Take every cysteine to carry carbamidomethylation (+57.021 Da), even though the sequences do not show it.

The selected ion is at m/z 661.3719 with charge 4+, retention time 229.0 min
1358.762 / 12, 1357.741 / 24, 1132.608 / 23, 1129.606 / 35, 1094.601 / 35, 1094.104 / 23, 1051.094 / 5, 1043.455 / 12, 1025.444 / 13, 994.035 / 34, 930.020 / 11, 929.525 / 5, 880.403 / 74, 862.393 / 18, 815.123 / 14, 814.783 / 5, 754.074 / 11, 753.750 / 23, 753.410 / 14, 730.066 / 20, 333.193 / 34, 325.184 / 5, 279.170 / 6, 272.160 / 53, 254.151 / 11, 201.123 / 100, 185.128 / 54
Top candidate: TVALASIEQIMKPKPLVEDFVWK
Confidence: 90%
Alternative assignments: none close
Mods: none
Molecular formula: C124H200N28O33S
Calculated monoisotopic mass: 2641.4553 Da
Mass error: +1.2 ppm
Matched intensity: 74%
Ions assigned: 333.193 = y2, 1132.608 = y9, 1357.741 = y11, 929.525 = y15²⁺, 994.035 = y16²⁺, 1094.104 = y18²⁺, 1129.606 = y19²⁺, 753.410 = y19³⁺, 814.783 = y21³⁺, 201.123 = b2, 272.160 = b3, 254.151 = b3-H2O, 185.128 = int. AL, 753.750 = y19³⁺ isotope, 815.123 = y21³⁺ isotope, 930.020 = y15²⁺ isotope, 1094.601 = y18²⁺ isotope

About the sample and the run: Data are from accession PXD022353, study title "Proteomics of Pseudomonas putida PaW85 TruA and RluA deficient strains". In terms of species, the sample is from Pseudomonas putida KT2440. Experimental condition: strain: PaW85 (KT2440 isogenic); material: whole cells; genotype: wild type; medium: M9 glucose + casamino acids; time: mid-log phase. Proteins were cut into peptides with trypsin. The instrument in this experiment was LTQ Orbitrap XL.